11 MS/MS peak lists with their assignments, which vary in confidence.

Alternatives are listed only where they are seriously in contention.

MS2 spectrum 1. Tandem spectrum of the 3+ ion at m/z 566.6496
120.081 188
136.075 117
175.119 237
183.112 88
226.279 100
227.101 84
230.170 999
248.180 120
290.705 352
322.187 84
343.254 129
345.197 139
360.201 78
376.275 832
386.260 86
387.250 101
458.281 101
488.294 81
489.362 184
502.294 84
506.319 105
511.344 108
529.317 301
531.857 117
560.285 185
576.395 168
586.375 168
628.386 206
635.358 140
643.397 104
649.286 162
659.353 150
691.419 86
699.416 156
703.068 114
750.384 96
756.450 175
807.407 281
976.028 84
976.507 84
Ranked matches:
1) (+229.16)-LYEN(+0.98)GVTDSLK(+229.16) - confident
Theoretical neutral mass: 1696.9289 Da | Precursor mass error: -1.1 ppm | Backbone bonds with an ion: 9 of 10 | Precursor neutral mass: 1696.927 Da | Order not fixed by the main ion series: V6-T7
Assignments: 376.275: y1, 489.362: y2, 576.395: y3, 691.419: y4, 343.254: b1, 506.319: b2, 635.358: b3, 750.384: b4, 807.407: b5, 136.075: imm. Y, 230.170: intact tag

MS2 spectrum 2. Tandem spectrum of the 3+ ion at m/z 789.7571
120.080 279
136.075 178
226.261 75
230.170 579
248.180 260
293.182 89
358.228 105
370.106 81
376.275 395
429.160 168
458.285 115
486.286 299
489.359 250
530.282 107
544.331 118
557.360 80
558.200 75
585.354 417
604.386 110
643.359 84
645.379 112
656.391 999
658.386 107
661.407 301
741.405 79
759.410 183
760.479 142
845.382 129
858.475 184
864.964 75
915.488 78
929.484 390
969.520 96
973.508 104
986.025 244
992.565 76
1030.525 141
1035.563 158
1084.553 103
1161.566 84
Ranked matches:
1) (+229.16)-EELGTVN(+0.98)GMTITMVGDLK(+229.16) - confident
Theoretical neutral mass: 2366.2479 Da | Precursor mass error: +0.7 ppm | Backbone bonds with an ion: 11 of 17 | Precursor neutral mass: 2366.249 Da | Order not fixed by the main ion series: E1-T5, T10-I11, T12-M13
Assignments: 376.275: y1, 489.359: y2, 604.386: y3, 661.407: y4, 760.479: y5, 992.565: y7, 759.410: b5, 858.475: b6, 973.508: b7, 1030.525: b8, 1161.566: b9, 741.405: b5-18, 230.170: intact tag

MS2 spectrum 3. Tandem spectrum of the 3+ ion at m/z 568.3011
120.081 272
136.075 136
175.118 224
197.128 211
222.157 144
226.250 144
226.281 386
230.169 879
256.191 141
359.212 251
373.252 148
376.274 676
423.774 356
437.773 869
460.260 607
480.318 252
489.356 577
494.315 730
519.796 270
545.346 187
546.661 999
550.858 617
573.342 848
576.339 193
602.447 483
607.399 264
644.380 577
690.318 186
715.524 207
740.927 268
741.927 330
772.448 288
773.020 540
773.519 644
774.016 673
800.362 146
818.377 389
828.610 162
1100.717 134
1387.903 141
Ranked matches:
1) (+229.16)-ETLAQLQQ(-17.03)EFQR - doubtful
2) (+229.16)-ETLAQLQQEFQ(-17.03)R - doubtful
3) (+229.16)-ETLAQLQ(-17.03)QEFQR - doubtful
These differ only in where the modification sits.
Precursor neutral mass: 1701.881 Da
Assignments for the leading candidate: 175.118: y1, 690.318: y5, 818.377: y6, 359.212: b1, 460.260: b2, 573.342: b3, 644.380: b4, 800.362: y6-18, 545.346: a3, 120.081: imm. F, 230.169: intact tag

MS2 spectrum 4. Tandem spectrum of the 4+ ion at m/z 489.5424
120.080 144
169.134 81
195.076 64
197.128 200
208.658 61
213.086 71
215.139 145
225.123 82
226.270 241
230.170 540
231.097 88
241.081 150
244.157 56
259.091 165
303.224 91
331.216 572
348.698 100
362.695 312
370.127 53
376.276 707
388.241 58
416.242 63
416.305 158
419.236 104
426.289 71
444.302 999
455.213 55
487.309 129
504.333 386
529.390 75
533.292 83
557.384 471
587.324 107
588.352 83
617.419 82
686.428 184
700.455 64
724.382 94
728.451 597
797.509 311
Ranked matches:
1) (+229.16)-TILEEEITPT(-18.01)IQK(+229.16) - fairly confident
Theoretical neutral mass: 1954.1392 Da | Precursor mass error: +0.6 ppm | Backbone bonds with an ion: 9 of 12 | Precursor neutral mass: 1954.140 Da | Order not fixed by the main ion series: E5-T8
Assignments: 376.276: y1, 504.333: y2, 617.419: y3, 700.455: y4, 797.509: y5, 331.216: b1, 444.302: b2, 557.384: b3, 686.428: b4, 487.309: y2-17, 244.157: y2-17^2, 426.289: b2-18, 303.224: a1, 416.305: a2, 529.390: a3, 169.134: int. T(-18.01)I-28, 197.128: int. T(-18.01)I, 215.139: int. IT, 231.097: int. EE-28, 241.081: int. EE-18, 259.091: int. EE, 230.170: intact tag

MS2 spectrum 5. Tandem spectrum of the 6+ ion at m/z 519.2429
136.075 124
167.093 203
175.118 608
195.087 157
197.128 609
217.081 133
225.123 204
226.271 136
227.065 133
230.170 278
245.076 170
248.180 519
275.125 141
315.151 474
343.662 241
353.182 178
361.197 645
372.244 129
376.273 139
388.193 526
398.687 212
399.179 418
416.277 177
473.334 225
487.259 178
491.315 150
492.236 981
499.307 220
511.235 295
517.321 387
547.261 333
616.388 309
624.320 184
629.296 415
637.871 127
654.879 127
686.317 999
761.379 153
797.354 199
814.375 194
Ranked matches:
1) (+229.16)-SVTVVEDDEDEDGDDLLHHHHVSGS(-18.01)R - doubtful
2) (+229.16)-SVTVVEDDEDEDGDDLLHHHHVS(-18.01)GSR - doubtful
These differ only in where the modification sits.
Precursor neutral mass: 3109.414 Da
Assignments for the leading candidate: 175.118: y1, 388.193: y4, 487.259: y5, 624.320: y6, 761.379: y7, 416.277: b2, 517.321: b3, 616.388: b4, 499.307: b3-18, 230.170: intact tag

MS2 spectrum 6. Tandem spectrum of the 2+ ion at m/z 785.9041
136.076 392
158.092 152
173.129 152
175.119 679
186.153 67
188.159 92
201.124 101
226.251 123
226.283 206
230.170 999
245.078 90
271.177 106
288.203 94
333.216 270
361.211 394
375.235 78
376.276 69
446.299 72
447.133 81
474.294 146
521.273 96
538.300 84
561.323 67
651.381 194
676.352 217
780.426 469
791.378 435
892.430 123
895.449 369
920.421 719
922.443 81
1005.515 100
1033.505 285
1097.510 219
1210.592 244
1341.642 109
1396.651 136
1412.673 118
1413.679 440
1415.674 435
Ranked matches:
1) (+229.16)-MLSDDEIYSLR - confident
Theoretical neutral mass: 1569.7911 Da | Precursor mass error: +1.6 ppm | Backbone bonds with an ion: 10 of 10 | Precursor neutral mass: 1569.794 Da | Order not fixed by the main ion series: none
Assignments: 175.119: y1, 288.203: y2, 375.235: y3, 538.300: y4, 651.381: y5, 780.426: y6, 895.449: y7, 1097.510: y9, 1210.592: y10, 361.211: b1, 474.294: b2, 561.323: b3, 676.352: b4, 791.378: b5, 920.421: b6, 1033.505: b7, 158.092: y1-17, 271.177: y2-17, 521.273: y4-17, 333.216: a1, 446.299: a2, 892.430: a6, 1005.515: a7, 173.129: int. LS-28, 201.124: int. LS, 245.078: int. DE, 447.133: int. SDDE, 136.076: imm. Y, 230.170: intact tag

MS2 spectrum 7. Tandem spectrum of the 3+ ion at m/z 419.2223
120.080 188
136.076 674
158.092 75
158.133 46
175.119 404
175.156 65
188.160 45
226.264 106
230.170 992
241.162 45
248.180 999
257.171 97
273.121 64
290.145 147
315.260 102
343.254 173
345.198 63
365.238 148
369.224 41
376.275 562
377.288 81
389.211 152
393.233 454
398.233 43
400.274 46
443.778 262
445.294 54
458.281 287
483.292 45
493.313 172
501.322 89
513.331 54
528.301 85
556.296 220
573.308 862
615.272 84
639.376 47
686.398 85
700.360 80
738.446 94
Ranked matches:
1) (+229.16)-YYLT(-18.01)DVDR - leaning
2) (+229.16)-YYLTD(-18.01)VDR - doubtful
These differ only in where the modification sits.
Precursor neutral mass: 1254.645 Da
Assignments for the leading candidate: 175.119: y1, 290.145: y2, 389.211: y3, 700.360: y6, 393.233: b1, 556.296: b2, 158.092: y1-17, 273.121: y2-17, 365.238: a1, 528.301: a2, 136.076: imm. Y, 230.170: intact tag

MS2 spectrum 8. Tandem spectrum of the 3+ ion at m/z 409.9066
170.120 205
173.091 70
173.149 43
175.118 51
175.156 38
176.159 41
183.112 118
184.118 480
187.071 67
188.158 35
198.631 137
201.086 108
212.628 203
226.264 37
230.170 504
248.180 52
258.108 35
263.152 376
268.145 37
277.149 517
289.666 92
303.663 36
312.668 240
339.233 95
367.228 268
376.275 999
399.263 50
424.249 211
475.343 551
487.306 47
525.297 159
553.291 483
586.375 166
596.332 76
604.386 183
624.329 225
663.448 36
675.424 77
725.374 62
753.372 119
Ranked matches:
1) (+229.16)-HGEAQ(+0.98)VK(+229.16) - confident
Theoretical neutral mass: 1226.7025 Da | Precursor mass error: -3.7 ppm | Backbone bonds with an ion: 6 of 6 | Precursor neutral mass: 1226.698 Da | Order not fixed by the main ion series: none
Assignments: 376.275: y1, 475.343: y2, 604.386: y3, 675.424: y4, 367.228: b1, 184.118: b1^2, 424.249: b2, 212.628: b2^2, 553.291: b3, 277.149: b3^2, 624.329: b4, 312.668: b4^2, 753.372: b5, 586.375: y3-18, 268.145: b3-18^2, 303.663: b4-18^2, 339.233: a1, 525.297: a3, 596.332: a4, 725.374: a5, 173.091: int. EA-28, 187.071: int. GE, 201.086: int. EA, 258.108: int. GEA, 230.170: intact tag

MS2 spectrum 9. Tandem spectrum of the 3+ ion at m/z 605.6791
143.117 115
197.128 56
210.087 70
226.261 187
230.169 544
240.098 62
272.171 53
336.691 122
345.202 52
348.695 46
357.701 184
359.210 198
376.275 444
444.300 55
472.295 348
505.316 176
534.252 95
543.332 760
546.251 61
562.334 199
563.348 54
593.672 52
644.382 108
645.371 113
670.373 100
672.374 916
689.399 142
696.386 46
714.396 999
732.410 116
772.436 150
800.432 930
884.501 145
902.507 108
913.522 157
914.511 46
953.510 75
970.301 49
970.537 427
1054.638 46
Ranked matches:
1) (+229.16)-ELAEQLGLST(-18.01)GEK(+229.16) - leaning
2) (+229.16)-ELAEQLGLS(-18.01)TGEK(+229.16) - doubtful
These differ only in where the modification sits.
Precursor neutral mass: 1814.015 Da
Assignments for the leading candidate: 376.275: y1, 505.316: y2, 562.334: y3, 645.371: y4, 732.410: y5, 902.507: y7, 359.210: b1, 472.295: b2, 543.332: b3, 672.374: b4, 800.432: b5, 913.522: b6, 970.537: b7, 714.396: y5-18, 357.701: y5-18^2, 884.501: y7-18, 953.510: b7-17, 444.300: a2, 644.382: a4, 772.436: a5, 230.169: intact tag

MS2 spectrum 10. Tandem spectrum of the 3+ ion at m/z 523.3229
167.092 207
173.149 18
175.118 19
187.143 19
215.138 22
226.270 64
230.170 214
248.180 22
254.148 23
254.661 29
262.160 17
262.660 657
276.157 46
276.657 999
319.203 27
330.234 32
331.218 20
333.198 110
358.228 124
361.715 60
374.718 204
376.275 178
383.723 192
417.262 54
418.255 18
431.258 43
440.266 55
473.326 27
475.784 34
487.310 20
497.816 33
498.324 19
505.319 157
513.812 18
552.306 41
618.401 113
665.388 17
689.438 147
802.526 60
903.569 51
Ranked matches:
1) (+229.16)-QH(+57.02)ITLALEK(+229.16) - fairly confident
Theoretical neutral mass: 1566.9499 Da | Precursor mass error: -1.9 ppm | Backbone bonds with an ion: 8 of 8 | Precursor neutral mass: 1566.947 Da | Order not fixed by the main ion series: none
Assignments: 376.275: y1, 505.319: y2, 618.401: y3, 689.438: y4, 802.526: y5, 903.569: y6, 358.228: b1, 552.306: b2, 276.657: b2^2, 665.388: b3, 333.198: b3^2, 383.723: b4^2, 440.266: b5^2, 475.784: b6^2, 487.310: y2-18, 374.718: b4-18^2, 431.258: b5-18^2, 330.234: a1, 187.143: int. IT-28, 215.138: int. IT, 230.170: intact tag

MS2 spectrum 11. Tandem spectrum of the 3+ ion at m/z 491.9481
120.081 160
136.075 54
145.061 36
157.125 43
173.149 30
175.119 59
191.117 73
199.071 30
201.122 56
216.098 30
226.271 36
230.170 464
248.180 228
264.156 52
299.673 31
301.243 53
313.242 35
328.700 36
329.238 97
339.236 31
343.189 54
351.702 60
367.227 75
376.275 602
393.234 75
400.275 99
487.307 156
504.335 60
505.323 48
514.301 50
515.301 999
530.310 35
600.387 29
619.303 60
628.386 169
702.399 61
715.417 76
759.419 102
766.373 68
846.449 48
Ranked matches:
1) (+229.16)-VADISGDT(-18.01)QK(+229.16) - leaning
2) (+229.16)-VADISGD(-18.01)TQK(+229.16) - doubtful
These differ only in where the modification sits.
Precursor neutral mass: 1472.822 Da
Assignments for the leading candidate: 376.275: y1, 504.335: y2, 702.399: y4, 351.702: y4^2, 759.419: y5, 846.449: y6, 329.238: b1, 400.275: b2, 515.301: b3, 628.386: b4, 715.417: b5, 343.189: y4-17^2, 301.243: a1, 487.307: a3, 600.387: a4, 145.061: int. SG, 199.071: int. DT(-18.01), 201.122: int. IS, 230.170: intact tag

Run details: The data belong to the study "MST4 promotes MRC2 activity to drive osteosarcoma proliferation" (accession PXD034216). Biological source: Homo sapiens. Sample details: strain: SaOS-2; material: osteosarcoma cells; tmt mix: MST4 overexpression and empty vector control, three replicates each. The protease used was trypsin. Spectra were recorded on Orbitrap Fusion using HCD fragmentation.